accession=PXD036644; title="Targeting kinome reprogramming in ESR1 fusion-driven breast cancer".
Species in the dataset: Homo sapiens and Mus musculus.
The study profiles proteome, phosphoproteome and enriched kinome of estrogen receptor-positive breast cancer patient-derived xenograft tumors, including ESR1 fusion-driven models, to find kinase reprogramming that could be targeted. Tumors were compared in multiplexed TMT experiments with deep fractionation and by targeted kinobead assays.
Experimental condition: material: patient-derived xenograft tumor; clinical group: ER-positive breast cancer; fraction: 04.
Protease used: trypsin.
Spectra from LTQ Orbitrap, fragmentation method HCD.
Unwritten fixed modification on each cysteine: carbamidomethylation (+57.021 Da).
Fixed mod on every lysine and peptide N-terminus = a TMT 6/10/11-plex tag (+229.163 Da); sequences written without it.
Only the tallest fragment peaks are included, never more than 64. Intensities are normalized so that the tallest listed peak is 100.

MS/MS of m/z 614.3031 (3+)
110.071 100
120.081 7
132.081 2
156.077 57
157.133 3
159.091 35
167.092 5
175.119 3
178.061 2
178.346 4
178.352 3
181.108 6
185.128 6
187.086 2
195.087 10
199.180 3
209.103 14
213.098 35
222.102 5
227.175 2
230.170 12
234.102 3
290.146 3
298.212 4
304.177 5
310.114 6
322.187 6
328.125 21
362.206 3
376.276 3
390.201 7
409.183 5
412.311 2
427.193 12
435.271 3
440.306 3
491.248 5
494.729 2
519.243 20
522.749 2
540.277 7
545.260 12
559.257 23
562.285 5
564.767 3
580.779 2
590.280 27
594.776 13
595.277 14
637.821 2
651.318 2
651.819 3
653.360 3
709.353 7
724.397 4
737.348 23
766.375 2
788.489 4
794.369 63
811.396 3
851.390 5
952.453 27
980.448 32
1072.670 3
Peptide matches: {"CEAFGWHAIIVDGH": "near certain, 99%"}
Modified residues: only the fixed ones
Monoisotopic mass: 1839.8929 Da
Precursor error: -3.0 ppm
Matched intensity: 88%
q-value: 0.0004
Protein match: Transketolase (TKT, P29401)
Protein positions: 206-219
Observed mass: 1839.887 Da
Peak labels:
imm(H): 110.071
imm(F): 120.081
y1: 156.077
int(AI-CO): 157.133
imm(W): 159.091
int(HA-CO): 181.108
int(AI): 185.128
y2-H2O: 195.087
int(II-CO): 199.180
int(HA): 209.103
y2: 213.098
int(II): 227.175
whole tag: 230.170
int(AII): 298.212
y3-H2O: 310.114
int(HAI): 322.187
y3: 328.125
a1: 362.206
b1: 390.201
y4-H2O: 409.183
y4: 427.193
int(HAII): 435.271
a2: 491.248
b2: 519.243
y5: 540.277
b7++: 559.257
a3: 562.285
b3: 590.280
b8++: 594.776
b8++ M+1: 595.277
b9++: 651.318
b9++ M+1: 651.819
y6: 653.360
a4: 709.353
y7: 724.397
b4: 737.348
a5: 766.375
b5: 794.369
a6: 952.453
b6: 980.448